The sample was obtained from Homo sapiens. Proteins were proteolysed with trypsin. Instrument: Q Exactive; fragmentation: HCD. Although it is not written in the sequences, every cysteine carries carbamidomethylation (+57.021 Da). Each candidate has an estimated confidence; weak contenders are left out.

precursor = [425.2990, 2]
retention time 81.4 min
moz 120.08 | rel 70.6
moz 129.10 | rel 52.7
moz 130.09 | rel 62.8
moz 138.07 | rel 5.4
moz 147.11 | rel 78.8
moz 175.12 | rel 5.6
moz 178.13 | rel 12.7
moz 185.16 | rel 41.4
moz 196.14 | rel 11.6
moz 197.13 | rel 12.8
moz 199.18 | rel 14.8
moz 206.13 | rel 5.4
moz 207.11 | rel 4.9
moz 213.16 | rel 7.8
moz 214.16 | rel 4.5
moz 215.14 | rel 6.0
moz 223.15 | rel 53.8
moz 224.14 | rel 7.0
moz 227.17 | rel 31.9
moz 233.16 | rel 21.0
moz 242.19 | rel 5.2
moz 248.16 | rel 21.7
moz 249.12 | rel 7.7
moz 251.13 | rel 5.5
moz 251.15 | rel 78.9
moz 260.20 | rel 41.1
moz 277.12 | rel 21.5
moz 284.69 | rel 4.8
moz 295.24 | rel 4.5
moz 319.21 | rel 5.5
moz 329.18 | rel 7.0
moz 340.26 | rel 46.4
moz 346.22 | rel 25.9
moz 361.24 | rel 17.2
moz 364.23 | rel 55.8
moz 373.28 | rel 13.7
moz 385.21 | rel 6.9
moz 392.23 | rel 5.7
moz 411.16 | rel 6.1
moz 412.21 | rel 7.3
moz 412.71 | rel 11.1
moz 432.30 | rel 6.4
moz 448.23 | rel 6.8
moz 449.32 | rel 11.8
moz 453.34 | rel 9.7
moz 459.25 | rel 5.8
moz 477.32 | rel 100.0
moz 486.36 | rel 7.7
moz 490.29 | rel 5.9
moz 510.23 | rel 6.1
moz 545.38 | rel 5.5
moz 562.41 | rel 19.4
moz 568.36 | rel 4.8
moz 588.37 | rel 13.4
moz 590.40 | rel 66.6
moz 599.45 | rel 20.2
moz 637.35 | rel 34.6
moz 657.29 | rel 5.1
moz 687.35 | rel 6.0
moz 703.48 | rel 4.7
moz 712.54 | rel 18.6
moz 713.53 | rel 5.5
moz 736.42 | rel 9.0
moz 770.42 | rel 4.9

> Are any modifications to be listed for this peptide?
No modification to report.

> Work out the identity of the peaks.
mz,ion
147.11,y1
260.20,y2
373.28,y3
486.36,y4
599.45,y5
712.54,y6
251.15,b2
364.23,b3
477.32,b4
590.40,b5
129.10,y1-H2O
130.09,y1-NH3
242.19,y2-H2O
346.22,b3-H2O
223.15,a2
449.32,a4
562.41,a5
199.18,LI-CO internal
227.17,LI internal
340.26,LIL internal
453.34,LILL internal

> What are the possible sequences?
HLILLIK
How sure: 0.99
Other possibilities: -

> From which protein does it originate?
E3 ubiquitin-protein ligase UBR4 (UBR4, Q5T4S7), residues 128 to 134.